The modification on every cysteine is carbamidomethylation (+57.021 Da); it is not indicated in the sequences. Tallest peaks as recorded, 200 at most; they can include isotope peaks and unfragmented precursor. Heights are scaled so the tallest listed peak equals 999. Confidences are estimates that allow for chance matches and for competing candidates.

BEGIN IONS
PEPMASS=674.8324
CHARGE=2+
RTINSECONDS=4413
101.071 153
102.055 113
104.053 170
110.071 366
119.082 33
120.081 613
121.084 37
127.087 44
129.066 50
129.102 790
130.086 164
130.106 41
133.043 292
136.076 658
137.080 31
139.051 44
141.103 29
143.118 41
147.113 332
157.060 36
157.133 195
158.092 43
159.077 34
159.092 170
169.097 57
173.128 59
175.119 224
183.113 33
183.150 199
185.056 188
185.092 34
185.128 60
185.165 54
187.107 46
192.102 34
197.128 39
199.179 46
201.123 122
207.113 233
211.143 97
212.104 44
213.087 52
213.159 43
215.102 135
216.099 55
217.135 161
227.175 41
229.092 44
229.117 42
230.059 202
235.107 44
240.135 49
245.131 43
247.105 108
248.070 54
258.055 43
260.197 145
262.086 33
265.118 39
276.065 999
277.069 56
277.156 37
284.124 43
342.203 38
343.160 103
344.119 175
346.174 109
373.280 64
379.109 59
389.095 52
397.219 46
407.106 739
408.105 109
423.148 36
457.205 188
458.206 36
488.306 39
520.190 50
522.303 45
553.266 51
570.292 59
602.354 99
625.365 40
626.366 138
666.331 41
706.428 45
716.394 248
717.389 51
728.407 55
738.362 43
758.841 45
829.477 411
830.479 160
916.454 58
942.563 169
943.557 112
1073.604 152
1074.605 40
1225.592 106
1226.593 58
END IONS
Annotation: 104.05: M immonium, 129.10: y1-H2O, 130.09: y1-NH3, 130.11: y1-H2O iso1, 133.04: a1, 147.11: y1, 248.07: a2, 258.06: b2-H2O, 260.20: y2, 276.07: b2, 277.07: b2 iso1, 342.20: int(DLL), 343.16: int(NDL), 344.12: int(NND), 373.28: y3, 379.11: a3, 389.10: b3-H2O, 407.11: b3, 457.21: int(LNND), 458.21: int(LNND) iso1, 488.31: y4, 520.19: b4, 602.35: y5, 716.39: y6, 829.48: y7, 830.48: y7 iso1, 942.56: y8, 1073.60: y9, 1074.61: y9 iso1
Best candidate: CDMLLNNDLLK
Confidence in the match: 99%
Could also be: nothing close
Modifications: only the fixed ones
Elemental formula: C56H97N15O19S2
Intensity explained: 47%
From protein: C3/C5 convertase (DPMN_153623, A0A9D4J8F0)
Location: 32-42
Taxon: Dreissena polymorpha
Neutral mass: 1347.650 Da
Residues whose order the peaks leave open: C1-D2

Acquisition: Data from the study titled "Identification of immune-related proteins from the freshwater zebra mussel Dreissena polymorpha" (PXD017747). Taxonomy: Dreissena polymorpha. The protease here was trypsin. Tandem mass spectra were obtained on Q Exactive HF.